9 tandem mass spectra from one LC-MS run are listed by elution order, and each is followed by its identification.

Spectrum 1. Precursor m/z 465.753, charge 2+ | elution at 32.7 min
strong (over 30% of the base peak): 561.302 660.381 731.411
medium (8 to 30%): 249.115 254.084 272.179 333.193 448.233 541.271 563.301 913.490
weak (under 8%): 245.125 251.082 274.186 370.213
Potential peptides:
* AQAVLDASR, probability 90%
Calculated monoisotopic mass: 929.4930 Da | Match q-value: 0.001 | Order not shown by the fragments: A1-Q2, A3-V4, L5-D6, A7-R9
Fragment matches:
333.193  y3
561.302  y5
731.411  y7
370.213  b4
245.125  y2-NH3

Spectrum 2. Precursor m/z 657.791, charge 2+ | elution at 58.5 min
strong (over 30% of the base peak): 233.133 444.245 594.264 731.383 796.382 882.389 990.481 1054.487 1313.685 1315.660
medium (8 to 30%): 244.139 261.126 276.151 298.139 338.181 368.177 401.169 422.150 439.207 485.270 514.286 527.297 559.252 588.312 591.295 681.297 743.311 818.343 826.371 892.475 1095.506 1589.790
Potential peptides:
* M(+15.99)LGDSGFM(+15.99)PAEK, probability 90%
Calculated monoisotopic mass: 1313.5632 Da | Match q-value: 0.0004 | Order not shown by the fragments: M1-L2, G3-D4, S5-M8, P9-A10, E11-K12
Fragment matches:
276.151  y2
444.245  y4
882.389  y8
261.126  b2
233.133  a2
298.139  int. PAE

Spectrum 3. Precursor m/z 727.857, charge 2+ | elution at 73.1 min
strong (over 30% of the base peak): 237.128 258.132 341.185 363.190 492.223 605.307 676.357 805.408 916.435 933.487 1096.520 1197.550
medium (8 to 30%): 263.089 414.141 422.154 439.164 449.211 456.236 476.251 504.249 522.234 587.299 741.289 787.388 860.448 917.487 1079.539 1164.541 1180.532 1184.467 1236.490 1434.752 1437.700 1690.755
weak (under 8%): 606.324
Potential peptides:
* SGLTYQEALESEK, probability 99%
Calculated monoisotopic mass: 1453.6937 Da | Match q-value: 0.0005 | Order not shown by the fragments: S1-L3, Y5-Q6, S11-K13
Fragment matches:
363.190  y3
492.223  y4
605.307  y5
676.357  y6
805.408  y7
1096.520  y9
1197.550  y10
587.299  y5-H2O
787.388  y7-H2O
916.435  y8-NH3
1180.532  y10-NH3
341.185  b4-H2O
504.249  b5-H2O

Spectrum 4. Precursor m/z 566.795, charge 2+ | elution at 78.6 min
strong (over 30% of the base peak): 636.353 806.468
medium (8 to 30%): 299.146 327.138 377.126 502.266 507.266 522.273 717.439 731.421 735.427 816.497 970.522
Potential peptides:
* YYAVNYALR, probability 90%
Calculated monoisotopic mass: 1131.5713 Da | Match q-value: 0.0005 | Order not shown by the fragments: N5-R9
Fragment matches:
636.353  y5
735.427  y6
327.138  b2

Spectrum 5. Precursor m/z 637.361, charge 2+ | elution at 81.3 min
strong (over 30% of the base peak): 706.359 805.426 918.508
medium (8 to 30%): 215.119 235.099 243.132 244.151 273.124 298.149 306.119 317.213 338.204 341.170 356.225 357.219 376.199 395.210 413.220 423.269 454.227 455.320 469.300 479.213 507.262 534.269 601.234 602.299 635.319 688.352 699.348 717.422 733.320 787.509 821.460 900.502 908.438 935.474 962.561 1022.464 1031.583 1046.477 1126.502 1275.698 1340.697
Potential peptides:
* ELIIVATSASNR, probability 99%
Calculated monoisotopic mass: 1272.7038 Da | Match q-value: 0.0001 | Order not shown by the fragments: E1-L2, S8-A9, S10-R12
Fragment matches:
376.199  y3
534.269  y5
635.319  y6
706.359  y7
805.426  y8
918.508  y9
1031.583  y10
243.132  b2
356.225  b3
469.300  b4
688.352  y7-H2O
900.502  y9-H2O
338.204  b3-H2O
273.124  int. ASN

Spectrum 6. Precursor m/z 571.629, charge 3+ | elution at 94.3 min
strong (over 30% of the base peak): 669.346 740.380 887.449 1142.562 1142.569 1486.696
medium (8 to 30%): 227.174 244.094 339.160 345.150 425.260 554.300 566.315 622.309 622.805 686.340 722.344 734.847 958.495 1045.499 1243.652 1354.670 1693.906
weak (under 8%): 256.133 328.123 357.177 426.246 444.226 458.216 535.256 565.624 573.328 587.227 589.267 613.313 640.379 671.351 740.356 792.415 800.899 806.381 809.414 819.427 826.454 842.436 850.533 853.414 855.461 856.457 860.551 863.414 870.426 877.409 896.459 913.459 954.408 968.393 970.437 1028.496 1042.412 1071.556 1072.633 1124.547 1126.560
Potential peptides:
* LLDQTPSAFADELHR, probability 99%
Calculated monoisotopic mass: 1711.8529 Da | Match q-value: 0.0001 | Order not shown by the fragments: S7-A8, A10-D11, L13-R15
Fragment matches:
425.260  y3
554.300  y4
740.380  y6
887.449  y7
444.226  y7++
1045.499  y9
1142.562  y10
622.309  y11++
686.340  y12++
1486.696  y13
227.174  b2
722.344  y6-H2O
870.426  y7-NH3
1028.496  y9-NH3
1124.547  y10-H2O
613.313  y11-H2O++
734.847  y13-H2O++
809.414  b8-NH3
565.624  prec-H2O+++
244.094  int. DQ
357.177  int. LDQ
589.267  int. PSAFAD

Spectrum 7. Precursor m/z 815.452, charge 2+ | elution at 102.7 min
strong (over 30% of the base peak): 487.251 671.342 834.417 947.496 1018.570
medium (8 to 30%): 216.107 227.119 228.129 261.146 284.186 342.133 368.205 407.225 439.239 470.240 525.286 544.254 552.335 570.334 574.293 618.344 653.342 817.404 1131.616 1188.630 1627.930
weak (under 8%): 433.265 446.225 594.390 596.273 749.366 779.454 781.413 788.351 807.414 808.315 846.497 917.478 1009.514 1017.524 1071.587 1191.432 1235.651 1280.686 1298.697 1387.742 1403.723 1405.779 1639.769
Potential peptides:
* LLSQGLAIYPSPENK, probability 99%
Calculated monoisotopic mass: 1628.8774 Da | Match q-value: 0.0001 | Order not shown by the fragments: S3-Q4, L6-A7, P12-K15
Fragment matches:
487.251  y4
574.293  y5
671.342  y6
834.417  y7
947.496  y8
1131.616  y10
1188.630  y11
1403.723  y13
653.342  y6-H2O
1298.697  y12-H2O
779.454  b8-NH3

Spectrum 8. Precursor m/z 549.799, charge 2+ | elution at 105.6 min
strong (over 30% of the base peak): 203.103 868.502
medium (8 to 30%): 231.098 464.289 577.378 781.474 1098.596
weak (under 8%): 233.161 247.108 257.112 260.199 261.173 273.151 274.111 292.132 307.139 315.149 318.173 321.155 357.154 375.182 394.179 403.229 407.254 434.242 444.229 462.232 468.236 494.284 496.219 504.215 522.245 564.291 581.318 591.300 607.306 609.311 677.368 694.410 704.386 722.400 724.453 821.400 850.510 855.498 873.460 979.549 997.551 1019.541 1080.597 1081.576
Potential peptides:
* TESGFIGFIK, probability 99%
Calculated monoisotopic mass: 1097.5757 Da | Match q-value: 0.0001 | Order not shown by the fragments: G7-F8, I9-K10
Fragment matches:
260.199  y2
464.289  y4
577.378  y5
724.453  y6
781.474  y7
868.502  y8
997.551  y9
231.098  b2
979.549  y9-H2O
504.215  b5-H2O
821.400  b8-H2O
203.103  a2
1098.596  prec
292.132  int. SGF

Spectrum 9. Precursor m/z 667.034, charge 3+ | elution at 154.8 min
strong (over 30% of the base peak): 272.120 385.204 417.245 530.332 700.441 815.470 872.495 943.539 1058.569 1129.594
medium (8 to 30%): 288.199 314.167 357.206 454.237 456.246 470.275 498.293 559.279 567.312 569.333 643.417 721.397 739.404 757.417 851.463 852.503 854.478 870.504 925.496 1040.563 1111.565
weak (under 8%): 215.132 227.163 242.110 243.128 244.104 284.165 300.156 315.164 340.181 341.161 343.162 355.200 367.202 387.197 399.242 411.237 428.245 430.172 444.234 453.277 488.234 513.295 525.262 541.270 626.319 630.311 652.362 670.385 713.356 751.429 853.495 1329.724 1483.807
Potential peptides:
* AAELIATSLADAGDGLIELR, probability 99%
Calculated monoisotopic mass: 1998.0633 Da | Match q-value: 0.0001 | Order not shown by the fragments: A1-E3, L19-R20
Fragment matches:
288.199  y2
417.245  y3
530.332  y4
643.417  y5
700.441  y6
815.470  y7
872.495  y8
943.539  y9
1058.569  y10
1129.594  y11
1329.724  y13
272.120  b3
385.204  b4
498.293  b5
569.333  b6
670.385  b7
757.417  b8
870.504  b9
399.242  y3-H2O
513.295  y4-NH3
854.478  y8-H2O
925.496  y9-H2O
1040.563  y10-H2O
1111.565  y11-H2O
1483.807  y15-H2O
367.202  b4-H2O
652.362  b7-H2O
739.404  b8-H2O
852.503  b9-H2O
300.156  int. LAD
343.162  int. GDGL

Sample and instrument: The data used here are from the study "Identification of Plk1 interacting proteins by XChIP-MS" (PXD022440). Taxonomy: Xenopus laevis. Experimental condition: material: chromatin immunoprecipitate from sperm nuclei replicated in egg extract; extract: formaldehyde cross-linked chromatin immunoprecipitation, in-gel tryptic digest. Proteolysis: trypsin. Recorded on TripleTOF 4600.